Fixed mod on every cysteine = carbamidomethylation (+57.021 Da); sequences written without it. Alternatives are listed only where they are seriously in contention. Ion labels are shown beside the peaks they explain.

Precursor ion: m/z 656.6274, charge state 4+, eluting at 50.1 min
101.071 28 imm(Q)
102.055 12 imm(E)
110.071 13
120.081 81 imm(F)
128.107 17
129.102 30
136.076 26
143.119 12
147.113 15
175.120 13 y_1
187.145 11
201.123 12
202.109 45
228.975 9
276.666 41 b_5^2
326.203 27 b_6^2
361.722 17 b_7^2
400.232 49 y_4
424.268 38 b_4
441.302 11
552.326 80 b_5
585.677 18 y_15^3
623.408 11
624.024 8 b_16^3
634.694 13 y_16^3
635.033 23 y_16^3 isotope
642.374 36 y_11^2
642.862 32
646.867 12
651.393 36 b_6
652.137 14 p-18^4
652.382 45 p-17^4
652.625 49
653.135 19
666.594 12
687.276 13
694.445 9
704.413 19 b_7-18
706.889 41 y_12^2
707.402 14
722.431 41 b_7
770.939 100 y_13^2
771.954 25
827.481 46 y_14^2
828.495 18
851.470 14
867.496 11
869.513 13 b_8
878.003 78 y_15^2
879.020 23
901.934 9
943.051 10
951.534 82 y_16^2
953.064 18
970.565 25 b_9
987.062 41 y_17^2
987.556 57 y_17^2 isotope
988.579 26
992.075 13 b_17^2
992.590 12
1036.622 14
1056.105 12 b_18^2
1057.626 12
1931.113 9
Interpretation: RGPLQVAFTIKELREMIQLPGAR
P(correct): 99%
Chemical formula: C117H199N35O31S
Calculated monoisotopic mass: 2622.4792 Da
Mass error: +0.5 ppm
Protein's organism: Homo sapiens
Order not fixed by the main ion series: R1-L4, L13-M16, P20-A22

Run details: Organism(s): Homo sapiens. Proteolysis: trypsin. Fragmentation by HCD.